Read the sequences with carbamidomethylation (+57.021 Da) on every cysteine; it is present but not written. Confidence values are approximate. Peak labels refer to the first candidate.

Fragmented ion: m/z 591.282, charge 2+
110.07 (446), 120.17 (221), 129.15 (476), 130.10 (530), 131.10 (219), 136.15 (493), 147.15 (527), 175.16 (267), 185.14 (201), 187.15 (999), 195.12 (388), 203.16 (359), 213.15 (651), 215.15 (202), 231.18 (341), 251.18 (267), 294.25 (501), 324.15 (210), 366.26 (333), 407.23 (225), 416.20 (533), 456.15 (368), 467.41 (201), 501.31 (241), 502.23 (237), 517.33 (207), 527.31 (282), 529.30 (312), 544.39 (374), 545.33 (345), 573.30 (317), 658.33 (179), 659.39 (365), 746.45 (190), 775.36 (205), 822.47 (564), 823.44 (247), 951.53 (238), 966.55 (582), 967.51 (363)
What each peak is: immonium H at 110.07, immonium F at 120.17, y1-18 at 129.15, b1 at 130.10, immonium Y at 136.15, y1 at 147.15, a2 at 203.16, b2-18 at 213.15, b2 at 231.18, y2 at 294.25, y3 at 407.23, y7-18^2+ at 467.41, y4 at 544.39, y5 at 659.39, b6 at 775.36, y6 at 822.47, y6 13C at 823.44, y7 at 951.53
Best match: (ac)-STEYDHLFK [firm, 99%]
Mods: acetylation on the N-terminus
Monoisotopic mass: 1180.5401 Da
Matched intensity: 49%
Bonds covered: 8 of 8
Protein's organism: Trypanosoma brucei
Precursor neutral mass: 1180.549 Da

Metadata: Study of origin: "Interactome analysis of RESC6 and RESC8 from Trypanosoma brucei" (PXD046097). This one is from Trypanosoma brucei. Biotin labelling (100 µM, 20 min), mitochondrial isolation, streptavidin bead pulldown, SDS-aided on-bead precipitation and trypsin digestion; nano-LC on a 65 cm CSH C18 column, Orbitrap Fusion Lumos, DDA with HCD and ion trap MS2. Sample conditions: strain: procyclic form 29-13; material: mitochondrial extract; extract: streptavidin pulldown of biotinylated proteins; genotype: parental (no TurboID). Digestion protease: trypsin. Fragmentation was carried out by HCD, with Orbitrap Fusion Lumos as the instrument. Fragment masses are of low resolution, good to about 0.5 m/z.